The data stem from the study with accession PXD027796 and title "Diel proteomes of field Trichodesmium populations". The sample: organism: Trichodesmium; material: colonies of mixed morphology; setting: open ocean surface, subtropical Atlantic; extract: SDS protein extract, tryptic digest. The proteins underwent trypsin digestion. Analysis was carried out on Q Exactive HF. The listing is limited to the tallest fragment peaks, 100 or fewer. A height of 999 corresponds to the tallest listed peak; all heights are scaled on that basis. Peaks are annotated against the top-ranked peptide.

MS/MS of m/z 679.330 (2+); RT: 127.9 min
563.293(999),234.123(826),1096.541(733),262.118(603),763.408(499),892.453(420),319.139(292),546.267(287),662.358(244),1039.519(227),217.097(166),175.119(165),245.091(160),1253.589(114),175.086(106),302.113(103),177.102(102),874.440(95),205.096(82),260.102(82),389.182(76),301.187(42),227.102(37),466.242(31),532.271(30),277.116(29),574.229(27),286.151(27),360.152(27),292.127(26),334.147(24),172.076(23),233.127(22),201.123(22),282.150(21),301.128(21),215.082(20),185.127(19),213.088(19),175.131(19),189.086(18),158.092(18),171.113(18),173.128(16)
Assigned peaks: 563.293 y4; 234.123 a2; 1096.541 y9; 262.118 b2; 763.408 y6; 892.453 y7; 319.139 b3; 546.267 y4-NH3; 662.358 y5; 1039.519 y8; 175.119 y1; 245.091 b2-NH3; 302.113 b3-NH3; 177.102 internal FG-CO; 874.440 y7-H2O; 205.096 internal FG; 389.182 internal PYQ; 466.242 y3; 277.116 internal FE; 286.151 y2-NH3; 292.127 internal YQ; 201.123 internal TV; 301.128 b3-H2O; 158.092 y1-NH3; 173.128 internal TV-CO
Peptide candidates:
  NFGFETVPYQR [almost certain]
Chemical formula: C63H88N16O18
Theoretical neutral mass: 1356.6463 Da
Matched intensity: 88%
Bond coverage: 8 of 10
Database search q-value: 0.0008
Precursor neutral mass: 1356.645 Da